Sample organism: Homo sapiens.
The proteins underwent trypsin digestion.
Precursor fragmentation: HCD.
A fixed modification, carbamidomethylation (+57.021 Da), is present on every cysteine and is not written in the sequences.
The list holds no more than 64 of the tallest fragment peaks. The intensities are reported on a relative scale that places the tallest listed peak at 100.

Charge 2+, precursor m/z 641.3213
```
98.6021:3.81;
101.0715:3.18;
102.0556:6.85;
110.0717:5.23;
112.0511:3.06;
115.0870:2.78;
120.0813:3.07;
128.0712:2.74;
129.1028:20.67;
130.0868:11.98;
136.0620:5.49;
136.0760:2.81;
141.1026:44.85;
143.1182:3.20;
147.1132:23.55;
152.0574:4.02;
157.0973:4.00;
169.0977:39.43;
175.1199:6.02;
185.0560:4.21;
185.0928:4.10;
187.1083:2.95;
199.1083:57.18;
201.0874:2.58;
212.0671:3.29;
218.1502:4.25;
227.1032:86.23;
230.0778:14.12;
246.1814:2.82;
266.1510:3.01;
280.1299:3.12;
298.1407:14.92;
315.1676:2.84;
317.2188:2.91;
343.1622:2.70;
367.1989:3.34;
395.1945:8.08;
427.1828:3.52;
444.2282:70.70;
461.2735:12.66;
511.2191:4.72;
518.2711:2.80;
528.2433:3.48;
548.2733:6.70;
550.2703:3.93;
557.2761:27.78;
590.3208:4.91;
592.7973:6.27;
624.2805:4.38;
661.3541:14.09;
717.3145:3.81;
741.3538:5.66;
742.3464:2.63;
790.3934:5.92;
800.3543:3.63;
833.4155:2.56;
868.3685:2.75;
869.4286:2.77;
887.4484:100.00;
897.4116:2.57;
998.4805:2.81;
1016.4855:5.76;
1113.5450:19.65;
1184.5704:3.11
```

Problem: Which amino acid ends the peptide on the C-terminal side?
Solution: Lysine (K).

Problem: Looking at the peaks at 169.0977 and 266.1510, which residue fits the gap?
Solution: Gap of 97.0533 observed, consistent with residue mass 97.0528 for proline (P).

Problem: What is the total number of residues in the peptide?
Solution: Number of residues: 13.

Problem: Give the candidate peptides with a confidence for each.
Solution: PAPEPEAEGSAVK, probability 99%

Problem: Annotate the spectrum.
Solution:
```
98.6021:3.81 [none];
101.0715:3.18 [none];
102.0556:6.85 [immonium E];
110.0717:5.23 [none];
112.0511:3.06 [none];
115.0870:2.78 [none];
120.0813:3.07 [none];
128.0712:2.74 [none];
129.1028:20.67 [y_1-H2O];
130.0868:11.98 [y_1-NH3];
136.0620:5.49 [none];
136.0760:2.81 [none];
141.1026:44.85 [a_2];
143.1182:3.20 [none];
147.1132:23.55 [y_1];
152.0574:4.02 [none];
157.0973:4.00 [none];
169.0977:39.43 [b_2];
175.1199:6.02 [none];
185.0560:4.21 [none];
185.0928:4.10 [none];
187.1083:2.95 [none];
199.1083:57.18 [PE-CO internal];
201.0874:2.58 [EA internal];
212.0671:3.29 [none];
218.1502:4.25 [none];
227.1032:86.23 [PE internal];
230.0778:14.12 [none];
246.1814:2.82 [y_2];
266.1510:3.01 [b_3];
280.1299:3.12 [APE-H2O internal];
298.1407:14.92 [APE internal];
315.1676:2.84 [GSAV internal];
317.2188:2.91 [y_3];
343.1622:2.70 [none];
367.1989:3.34 [a_4];
395.1945:8.08 [b_4];
427.1828:3.52 [EPEA internal];
444.2282:70.70 [y_9(2+)];
461.2735:12.66 [y_5];
511.2191:4.72 [none];
518.2711:2.80 [none];
528.2433:3.48 [none];
548.2733:6.70 [y_11-H2O(2+)];
550.2703:3.93 [none];
557.2761:27.78 [y_11(2+)];
590.3208:4.91 [y_6];
592.7973:6.27 [y_12(2+)];
624.2805:4.38 [none];
661.3541:14.09 [y_7];
717.3145:3.81 [none];
741.3538:5.66 [none];
742.3464:2.63 [none];
790.3934:5.92 [y_8];
800.3543:3.63 [none];
833.4155:2.56 [none];
868.3685:2.75 [none];
869.4286:2.77 [none];
887.4484:100.00 [y_9];
897.4116:2.57 [none];
998.4805:2.81 [y_10-H2O];
1016.4855:5.76 [y_10];
1113.5450:19.65 [y_11];
1184.5704:3.11 [none]
```

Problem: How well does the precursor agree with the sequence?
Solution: From the calculated m/z, 641.3197, an error of +2.5 ppm follows.

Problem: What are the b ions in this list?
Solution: b2, b3 and b4.